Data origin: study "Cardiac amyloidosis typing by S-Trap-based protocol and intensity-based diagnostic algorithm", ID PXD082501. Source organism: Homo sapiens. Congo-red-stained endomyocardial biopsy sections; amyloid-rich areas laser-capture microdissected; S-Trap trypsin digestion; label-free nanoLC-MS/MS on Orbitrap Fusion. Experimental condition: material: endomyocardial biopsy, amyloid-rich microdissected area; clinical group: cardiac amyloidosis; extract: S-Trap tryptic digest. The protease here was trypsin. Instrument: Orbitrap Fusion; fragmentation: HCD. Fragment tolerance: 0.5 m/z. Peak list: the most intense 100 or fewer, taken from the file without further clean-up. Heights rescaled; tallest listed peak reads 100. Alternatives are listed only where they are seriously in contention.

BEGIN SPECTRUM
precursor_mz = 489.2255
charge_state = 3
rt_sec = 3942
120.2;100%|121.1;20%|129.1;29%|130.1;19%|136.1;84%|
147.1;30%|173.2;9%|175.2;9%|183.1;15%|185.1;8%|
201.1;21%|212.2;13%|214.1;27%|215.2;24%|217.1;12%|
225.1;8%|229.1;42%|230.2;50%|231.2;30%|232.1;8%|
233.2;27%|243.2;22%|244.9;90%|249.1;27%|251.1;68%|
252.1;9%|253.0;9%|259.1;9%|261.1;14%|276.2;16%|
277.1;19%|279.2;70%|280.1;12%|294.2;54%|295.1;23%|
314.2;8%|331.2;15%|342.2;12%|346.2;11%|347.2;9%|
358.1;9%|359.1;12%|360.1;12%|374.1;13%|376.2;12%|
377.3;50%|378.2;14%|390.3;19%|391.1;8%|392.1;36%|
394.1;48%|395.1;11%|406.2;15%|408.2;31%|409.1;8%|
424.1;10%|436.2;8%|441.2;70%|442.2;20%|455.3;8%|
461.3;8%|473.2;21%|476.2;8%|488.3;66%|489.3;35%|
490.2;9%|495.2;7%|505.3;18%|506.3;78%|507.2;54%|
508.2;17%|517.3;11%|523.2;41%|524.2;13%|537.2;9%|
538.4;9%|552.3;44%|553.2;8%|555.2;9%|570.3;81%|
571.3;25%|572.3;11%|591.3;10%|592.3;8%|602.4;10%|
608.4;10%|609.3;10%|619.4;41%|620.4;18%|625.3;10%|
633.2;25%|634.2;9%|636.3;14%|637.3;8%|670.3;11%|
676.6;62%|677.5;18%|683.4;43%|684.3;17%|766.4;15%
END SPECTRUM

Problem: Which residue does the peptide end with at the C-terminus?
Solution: Lysine, symbol K.

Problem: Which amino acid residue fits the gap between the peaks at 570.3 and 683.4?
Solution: Measured gap 113.1 versus residue mass 113.1: a match to leucine or isoleucine (L/I).

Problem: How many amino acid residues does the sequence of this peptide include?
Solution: Length: 11 residues.

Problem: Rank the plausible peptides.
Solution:
- IDYDEFLEFM[Oxidation]K	confident

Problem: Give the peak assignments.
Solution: 120.2: F immonium | 129.1: y1-H2O | 136.1: Y immonium | 147.1: y1 | 201.1: a2 | 229.1: b2 | 276.2: y2-H2O | 294.2: y2 | 342.2: y5++ | 392.1: b6++ or b3 | 441.2: y3 | 442.2: y3 isotope | 570.3: y4 | 571.3: y4 isotope | 619.4: y9++ | 636.3: b5 | 683.4: y5 | 684.3: y5 isotope

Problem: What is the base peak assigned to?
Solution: The ion F immonium accounts for m/z 120.2: the immonium ion of phenylalanine.

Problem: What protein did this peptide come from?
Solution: Troponin C, slow skeletal and cardiac muscles (TNNC1, P63316), residues 148 to 158.